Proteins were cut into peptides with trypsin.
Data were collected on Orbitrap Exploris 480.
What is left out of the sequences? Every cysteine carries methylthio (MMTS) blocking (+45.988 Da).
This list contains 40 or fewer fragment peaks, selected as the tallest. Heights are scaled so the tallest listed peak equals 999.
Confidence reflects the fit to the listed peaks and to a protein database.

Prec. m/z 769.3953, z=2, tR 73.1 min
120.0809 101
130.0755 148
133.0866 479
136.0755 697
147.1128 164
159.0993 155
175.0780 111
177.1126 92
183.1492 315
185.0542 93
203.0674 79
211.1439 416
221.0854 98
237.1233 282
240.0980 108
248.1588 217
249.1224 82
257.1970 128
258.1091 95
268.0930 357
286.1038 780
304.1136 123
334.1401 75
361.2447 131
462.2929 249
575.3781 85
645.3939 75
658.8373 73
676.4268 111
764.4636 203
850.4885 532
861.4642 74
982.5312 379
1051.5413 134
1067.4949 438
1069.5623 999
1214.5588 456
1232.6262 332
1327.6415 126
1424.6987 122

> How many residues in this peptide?
A total of 14 residues.

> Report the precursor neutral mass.
Neutral mass = 2 × (m/z − 1.00728) = 1536.776 Da.

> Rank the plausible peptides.
LPLFGCTDSAQVLK
Confidence: 90%
Lower-ranked matches: none found

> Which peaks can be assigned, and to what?
120.0809 is immonium F, 147.1128 is y1, 183.1492 is a2, 211.1439 is b2, 645.3939 is y6, 861.4642 is y8, 1067.4949 is y10, 1214.5588 is y11, 1327.6415 is y12, 1424.6987 is y13
Probable second peptide in the scan: DSTYSMSSTLTLTK, 2+, precursor 767.87. Ions: 203.0674 is b2, 248.1588 is y2, 304.1136 is b3, 361.2447 is y3, 462.2929 is y4, 575.3781 is y5, 676.4268 is y6, 850.4885 is y8